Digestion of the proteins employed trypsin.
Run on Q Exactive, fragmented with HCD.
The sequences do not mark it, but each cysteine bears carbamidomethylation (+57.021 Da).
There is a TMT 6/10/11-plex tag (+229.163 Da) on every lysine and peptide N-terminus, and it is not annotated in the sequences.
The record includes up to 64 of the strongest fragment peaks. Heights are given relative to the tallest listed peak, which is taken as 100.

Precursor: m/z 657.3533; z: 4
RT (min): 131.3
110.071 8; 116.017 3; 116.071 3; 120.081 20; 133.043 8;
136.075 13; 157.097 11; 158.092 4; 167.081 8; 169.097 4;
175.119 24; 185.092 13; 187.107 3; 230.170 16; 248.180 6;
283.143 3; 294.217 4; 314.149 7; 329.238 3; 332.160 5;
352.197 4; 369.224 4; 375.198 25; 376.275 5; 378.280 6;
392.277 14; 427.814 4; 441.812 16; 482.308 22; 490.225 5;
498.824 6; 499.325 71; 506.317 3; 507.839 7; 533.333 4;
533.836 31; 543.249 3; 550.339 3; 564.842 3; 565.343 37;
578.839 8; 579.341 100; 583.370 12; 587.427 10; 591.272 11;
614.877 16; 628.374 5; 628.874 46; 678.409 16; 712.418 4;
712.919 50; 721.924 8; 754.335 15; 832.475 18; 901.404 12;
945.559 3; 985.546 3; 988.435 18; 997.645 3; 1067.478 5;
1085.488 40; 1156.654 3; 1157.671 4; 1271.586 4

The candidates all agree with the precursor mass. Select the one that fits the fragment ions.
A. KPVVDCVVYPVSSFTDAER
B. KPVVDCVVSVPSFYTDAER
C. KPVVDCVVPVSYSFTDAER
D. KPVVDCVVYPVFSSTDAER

Answer: B
b and y ions that find a matching peak: 15 for A, 21 for B, 16 for C and 15 for D.

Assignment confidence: 99%
Peak annotations:
120.081	imm F
133.043	imm C(cam)
136.075	imm Y
157.097	int(PS-CO)
158.092	y1-NH3
167.081	int(PS-H2O)
169.097	int(VS-H2O)
175.119	y1
185.092	int(PS)
187.107	int(VS)
230.170	tag ion
294.217	b1²⁺
314.149	int(PSF-H2O)
332.160	int(PSF)
375.198	y3
392.277	b3²⁺
441.812	b4²⁺
490.225	y4
499.325	b5²⁺
543.249	y9²⁺
579.341	b6²⁺
587.427	b1
591.272	y5
628.874	b7²⁺
678.409	b8²⁺
712.919	b9-H2O²⁺
721.924	b9²⁺
754.335	y6
901.404	y7
988.435	y8
997.645	b5
1067.478	y9-H2O
1085.488	y9
1157.671	b6
1271.586	y11